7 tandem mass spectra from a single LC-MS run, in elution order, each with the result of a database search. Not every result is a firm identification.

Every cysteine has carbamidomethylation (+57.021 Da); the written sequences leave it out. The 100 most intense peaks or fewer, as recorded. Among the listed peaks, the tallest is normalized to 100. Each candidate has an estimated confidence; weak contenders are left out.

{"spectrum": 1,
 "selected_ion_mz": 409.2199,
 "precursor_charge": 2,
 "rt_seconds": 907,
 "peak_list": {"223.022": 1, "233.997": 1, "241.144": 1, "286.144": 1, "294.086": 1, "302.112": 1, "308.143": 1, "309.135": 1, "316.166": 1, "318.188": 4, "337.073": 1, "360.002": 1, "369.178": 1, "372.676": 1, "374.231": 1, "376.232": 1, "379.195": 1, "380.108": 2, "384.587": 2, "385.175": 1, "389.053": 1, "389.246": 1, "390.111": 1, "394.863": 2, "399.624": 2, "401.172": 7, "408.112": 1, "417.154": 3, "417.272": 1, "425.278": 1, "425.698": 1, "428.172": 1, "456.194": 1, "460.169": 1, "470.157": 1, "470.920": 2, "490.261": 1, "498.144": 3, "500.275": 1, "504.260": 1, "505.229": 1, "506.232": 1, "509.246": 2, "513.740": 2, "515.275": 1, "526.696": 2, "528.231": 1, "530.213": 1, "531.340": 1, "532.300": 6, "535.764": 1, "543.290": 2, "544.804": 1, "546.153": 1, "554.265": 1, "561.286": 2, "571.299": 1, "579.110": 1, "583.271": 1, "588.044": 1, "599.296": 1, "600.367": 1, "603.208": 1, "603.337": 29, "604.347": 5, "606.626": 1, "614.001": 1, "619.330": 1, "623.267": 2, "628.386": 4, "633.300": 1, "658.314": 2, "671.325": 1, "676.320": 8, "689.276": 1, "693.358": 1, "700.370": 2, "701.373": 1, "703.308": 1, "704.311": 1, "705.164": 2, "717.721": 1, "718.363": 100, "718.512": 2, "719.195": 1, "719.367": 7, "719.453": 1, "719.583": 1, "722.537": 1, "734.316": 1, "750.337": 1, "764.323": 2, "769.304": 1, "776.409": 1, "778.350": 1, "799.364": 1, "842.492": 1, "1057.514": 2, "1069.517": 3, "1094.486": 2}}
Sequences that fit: not identified

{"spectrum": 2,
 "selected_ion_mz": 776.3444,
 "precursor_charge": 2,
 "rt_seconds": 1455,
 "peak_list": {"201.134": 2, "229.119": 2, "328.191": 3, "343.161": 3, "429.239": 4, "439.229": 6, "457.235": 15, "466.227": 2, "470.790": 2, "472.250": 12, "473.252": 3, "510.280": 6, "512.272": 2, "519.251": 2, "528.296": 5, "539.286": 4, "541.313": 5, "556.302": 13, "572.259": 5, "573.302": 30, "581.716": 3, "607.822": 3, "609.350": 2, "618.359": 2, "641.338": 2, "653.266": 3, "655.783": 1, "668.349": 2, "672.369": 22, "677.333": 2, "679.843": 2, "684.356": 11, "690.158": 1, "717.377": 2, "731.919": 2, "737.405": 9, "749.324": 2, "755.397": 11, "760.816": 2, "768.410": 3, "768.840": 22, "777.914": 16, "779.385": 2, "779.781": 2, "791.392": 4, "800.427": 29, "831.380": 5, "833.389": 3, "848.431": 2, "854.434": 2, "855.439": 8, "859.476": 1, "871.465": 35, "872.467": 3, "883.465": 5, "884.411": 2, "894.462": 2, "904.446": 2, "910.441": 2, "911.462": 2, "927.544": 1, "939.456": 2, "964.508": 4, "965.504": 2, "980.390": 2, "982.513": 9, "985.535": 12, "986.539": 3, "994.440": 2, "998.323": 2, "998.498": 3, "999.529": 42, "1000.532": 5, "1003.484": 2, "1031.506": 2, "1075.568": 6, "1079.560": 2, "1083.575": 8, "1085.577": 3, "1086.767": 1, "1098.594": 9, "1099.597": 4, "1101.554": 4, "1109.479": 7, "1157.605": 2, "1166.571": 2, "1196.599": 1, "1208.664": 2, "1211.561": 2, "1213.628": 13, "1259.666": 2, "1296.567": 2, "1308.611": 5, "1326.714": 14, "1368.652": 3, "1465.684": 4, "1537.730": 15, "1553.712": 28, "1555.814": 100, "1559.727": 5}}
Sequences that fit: no confident match

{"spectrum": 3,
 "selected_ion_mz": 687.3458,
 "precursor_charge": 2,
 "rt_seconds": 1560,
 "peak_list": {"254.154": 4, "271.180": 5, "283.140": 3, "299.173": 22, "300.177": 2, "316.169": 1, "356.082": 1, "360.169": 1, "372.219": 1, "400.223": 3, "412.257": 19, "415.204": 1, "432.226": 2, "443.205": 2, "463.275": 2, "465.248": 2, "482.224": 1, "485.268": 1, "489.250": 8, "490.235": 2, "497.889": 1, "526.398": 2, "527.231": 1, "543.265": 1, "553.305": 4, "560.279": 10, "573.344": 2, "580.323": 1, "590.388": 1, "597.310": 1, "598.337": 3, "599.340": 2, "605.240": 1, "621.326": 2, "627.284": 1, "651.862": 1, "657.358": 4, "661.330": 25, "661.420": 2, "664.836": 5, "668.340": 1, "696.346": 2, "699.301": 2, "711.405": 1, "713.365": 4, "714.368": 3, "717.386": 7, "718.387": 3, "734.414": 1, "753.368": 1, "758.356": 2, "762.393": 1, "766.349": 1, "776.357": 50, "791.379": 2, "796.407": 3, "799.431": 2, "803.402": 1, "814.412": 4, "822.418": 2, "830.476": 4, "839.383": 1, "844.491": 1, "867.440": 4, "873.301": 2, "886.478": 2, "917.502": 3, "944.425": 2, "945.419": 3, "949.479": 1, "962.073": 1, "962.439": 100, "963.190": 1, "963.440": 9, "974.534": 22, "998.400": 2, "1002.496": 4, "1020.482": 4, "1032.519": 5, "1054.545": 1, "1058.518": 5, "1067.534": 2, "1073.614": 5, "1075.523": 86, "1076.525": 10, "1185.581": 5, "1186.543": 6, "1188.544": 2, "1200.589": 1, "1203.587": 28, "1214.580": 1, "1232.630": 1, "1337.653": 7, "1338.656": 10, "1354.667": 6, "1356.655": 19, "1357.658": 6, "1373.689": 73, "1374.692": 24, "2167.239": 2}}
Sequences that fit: unassigned

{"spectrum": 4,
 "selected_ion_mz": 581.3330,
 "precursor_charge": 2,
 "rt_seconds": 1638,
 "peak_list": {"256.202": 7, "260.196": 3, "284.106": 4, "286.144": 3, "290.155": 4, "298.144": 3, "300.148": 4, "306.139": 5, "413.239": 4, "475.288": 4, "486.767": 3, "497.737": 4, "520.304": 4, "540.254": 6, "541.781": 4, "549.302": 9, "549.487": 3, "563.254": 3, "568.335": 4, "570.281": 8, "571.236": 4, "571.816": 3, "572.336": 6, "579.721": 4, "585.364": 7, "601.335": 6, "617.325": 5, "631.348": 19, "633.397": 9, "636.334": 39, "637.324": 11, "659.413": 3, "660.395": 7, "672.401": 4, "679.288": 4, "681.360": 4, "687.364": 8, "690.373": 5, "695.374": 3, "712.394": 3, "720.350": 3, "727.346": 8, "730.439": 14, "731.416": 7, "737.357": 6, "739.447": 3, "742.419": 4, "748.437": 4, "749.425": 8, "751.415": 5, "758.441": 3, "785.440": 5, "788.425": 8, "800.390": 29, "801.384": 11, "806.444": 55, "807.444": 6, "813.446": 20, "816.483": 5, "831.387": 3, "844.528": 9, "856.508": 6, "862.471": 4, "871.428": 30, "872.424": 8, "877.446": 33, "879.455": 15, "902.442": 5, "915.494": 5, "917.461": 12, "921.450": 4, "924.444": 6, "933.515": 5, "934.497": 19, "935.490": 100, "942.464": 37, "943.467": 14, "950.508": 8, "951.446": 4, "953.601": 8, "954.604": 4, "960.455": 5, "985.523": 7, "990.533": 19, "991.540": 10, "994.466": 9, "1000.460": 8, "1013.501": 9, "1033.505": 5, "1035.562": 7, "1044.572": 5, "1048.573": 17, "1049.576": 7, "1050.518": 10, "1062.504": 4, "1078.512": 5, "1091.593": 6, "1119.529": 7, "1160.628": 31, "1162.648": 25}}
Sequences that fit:
* ILEGLSSLSSR: very likely
Precursor error: +9.8 ppm | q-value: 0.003 | Order not fixed by the main ion series: S7-R11
Peak annotations:
413.239,b4
549.302,y5
572.336,parent-H2O^2
636.334,y6
731.416,y7-H2O
749.425,y7
788.425,y8-H2O
806.444,y8
807.444,y8 13C
917.461,y9-H2O
935.490,y9
1048.573,y10
1049.576,y10 13C

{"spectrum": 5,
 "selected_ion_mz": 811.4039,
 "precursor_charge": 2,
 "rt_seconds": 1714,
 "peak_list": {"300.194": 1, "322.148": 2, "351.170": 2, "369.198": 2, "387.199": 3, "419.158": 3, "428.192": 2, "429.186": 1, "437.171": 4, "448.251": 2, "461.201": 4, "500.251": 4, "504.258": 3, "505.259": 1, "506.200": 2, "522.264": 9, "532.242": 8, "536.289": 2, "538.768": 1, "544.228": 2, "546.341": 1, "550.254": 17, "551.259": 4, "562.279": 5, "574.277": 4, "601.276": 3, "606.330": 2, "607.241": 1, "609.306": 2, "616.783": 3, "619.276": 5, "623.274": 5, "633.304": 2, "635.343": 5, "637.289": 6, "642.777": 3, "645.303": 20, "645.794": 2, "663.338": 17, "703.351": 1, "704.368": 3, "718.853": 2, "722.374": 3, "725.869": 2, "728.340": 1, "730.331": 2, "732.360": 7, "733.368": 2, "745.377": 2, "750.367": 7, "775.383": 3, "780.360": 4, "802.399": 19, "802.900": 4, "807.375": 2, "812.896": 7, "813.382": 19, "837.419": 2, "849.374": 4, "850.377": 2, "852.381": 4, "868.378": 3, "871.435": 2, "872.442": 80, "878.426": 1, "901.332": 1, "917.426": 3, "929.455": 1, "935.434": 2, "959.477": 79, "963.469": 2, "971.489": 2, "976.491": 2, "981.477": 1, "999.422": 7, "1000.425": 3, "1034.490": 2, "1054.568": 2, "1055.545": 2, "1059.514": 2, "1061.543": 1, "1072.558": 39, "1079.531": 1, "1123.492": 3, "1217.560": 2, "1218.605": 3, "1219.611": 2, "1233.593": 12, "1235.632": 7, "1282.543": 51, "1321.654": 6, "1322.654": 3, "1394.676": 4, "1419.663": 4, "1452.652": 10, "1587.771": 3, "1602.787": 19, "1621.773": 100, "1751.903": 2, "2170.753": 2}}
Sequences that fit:
* IDASYLSPNVNMAAR: near certain
Precursor error: +0.2 ppm | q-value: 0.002 | From protein: Voltage-gated Ion Channel (VIC) Superfamily (AM587_10007864, W2IPR5) | Position in protein: 709-723 | Order not fixed by the main ion series: I1-S4, N9-V10, N11-R15
Peak annotations:
437.171,int. DASY
532.242,b5-H2O
550.254,b5
551.259,b5 13C
562.279,y5
609.306,y11-H2O^2
635.343,a6
663.338,b6
722.374,a7
732.360,b7-H2O
733.368,b7-H2O 13C
750.367,b7
775.383,y7
802.399,parent-H2O^2
802.900,parent-H2O^2 13C
872.442,y8
959.477,y9
1054.568,y10-H2O
1055.545,y10-NH3
1072.558,y10
1218.605,y11-NH3
1219.611,y11-NH3 13C
1235.632,y11

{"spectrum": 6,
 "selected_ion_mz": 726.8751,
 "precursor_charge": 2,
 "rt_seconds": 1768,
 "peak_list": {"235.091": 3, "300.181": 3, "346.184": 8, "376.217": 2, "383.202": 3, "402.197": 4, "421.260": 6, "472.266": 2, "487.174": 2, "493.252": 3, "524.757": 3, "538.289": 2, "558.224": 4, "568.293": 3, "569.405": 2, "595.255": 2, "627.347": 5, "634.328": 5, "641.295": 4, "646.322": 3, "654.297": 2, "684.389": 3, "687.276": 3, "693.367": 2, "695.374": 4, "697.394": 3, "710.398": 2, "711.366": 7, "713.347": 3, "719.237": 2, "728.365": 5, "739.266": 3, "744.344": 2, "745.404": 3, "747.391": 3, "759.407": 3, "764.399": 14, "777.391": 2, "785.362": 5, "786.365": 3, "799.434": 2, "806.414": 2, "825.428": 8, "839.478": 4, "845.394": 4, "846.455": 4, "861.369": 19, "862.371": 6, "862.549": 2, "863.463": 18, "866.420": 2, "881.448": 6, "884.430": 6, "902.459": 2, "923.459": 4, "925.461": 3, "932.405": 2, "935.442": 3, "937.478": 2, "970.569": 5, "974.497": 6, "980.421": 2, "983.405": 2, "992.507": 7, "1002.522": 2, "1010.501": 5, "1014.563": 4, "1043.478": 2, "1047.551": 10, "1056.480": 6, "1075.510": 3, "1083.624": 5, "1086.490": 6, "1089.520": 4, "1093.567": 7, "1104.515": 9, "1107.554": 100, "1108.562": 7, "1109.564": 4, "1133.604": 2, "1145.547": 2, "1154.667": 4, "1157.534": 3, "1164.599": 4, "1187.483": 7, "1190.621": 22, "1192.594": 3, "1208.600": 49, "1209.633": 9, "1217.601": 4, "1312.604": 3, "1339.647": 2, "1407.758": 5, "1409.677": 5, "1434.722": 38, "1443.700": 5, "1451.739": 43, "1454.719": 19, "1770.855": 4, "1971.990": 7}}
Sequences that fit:
* LMTPEGNTWLYK: toss-up
Peak annotations:
346.184,b3
693.367,y5-NH3
710.398,y5
806.414,y6-H2O
881.448,y7
1010.501,y8
1107.554,y9
1108.562,y9 13C
1109.564,y9 13C2
1208.600,y10
1339.647,y11

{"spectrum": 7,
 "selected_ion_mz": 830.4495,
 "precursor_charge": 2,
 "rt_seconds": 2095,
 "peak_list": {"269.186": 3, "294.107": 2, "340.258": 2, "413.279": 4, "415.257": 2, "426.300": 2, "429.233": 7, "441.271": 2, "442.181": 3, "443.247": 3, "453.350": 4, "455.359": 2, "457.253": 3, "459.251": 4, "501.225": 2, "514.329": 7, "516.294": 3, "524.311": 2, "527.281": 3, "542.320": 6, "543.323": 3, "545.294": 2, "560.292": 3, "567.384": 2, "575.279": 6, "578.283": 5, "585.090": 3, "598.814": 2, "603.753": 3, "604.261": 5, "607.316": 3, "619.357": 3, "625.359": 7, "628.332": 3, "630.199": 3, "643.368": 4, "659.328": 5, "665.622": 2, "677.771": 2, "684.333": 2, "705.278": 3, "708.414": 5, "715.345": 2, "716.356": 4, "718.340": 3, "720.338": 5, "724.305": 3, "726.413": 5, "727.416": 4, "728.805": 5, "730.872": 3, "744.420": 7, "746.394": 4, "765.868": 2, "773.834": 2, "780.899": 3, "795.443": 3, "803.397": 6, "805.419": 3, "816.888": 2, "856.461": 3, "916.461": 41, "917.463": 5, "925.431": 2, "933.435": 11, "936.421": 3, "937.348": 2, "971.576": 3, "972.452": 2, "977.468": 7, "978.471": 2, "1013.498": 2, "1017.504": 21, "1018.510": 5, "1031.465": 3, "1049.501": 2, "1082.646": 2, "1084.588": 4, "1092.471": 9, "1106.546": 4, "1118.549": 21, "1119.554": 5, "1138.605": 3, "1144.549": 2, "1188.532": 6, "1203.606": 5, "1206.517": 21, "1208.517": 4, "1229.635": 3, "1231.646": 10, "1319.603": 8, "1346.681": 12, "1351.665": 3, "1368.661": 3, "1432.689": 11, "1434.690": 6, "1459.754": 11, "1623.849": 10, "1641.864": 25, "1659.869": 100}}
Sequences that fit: no reliable match
A peptide near this m/z would explain some peaks: LLIINCEDLDDLGR, charge 2, m/z 829.94; its peaks: b3 340.258, b5 567.384, y5 575.279, b6 727.416, b7 856.461

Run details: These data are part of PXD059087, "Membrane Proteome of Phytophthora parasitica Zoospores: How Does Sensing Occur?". Material from Phytophthora nicotianae was analysed. Proteins were subjected to digestion with trypsin. Spectrometer: timsTOF Pro.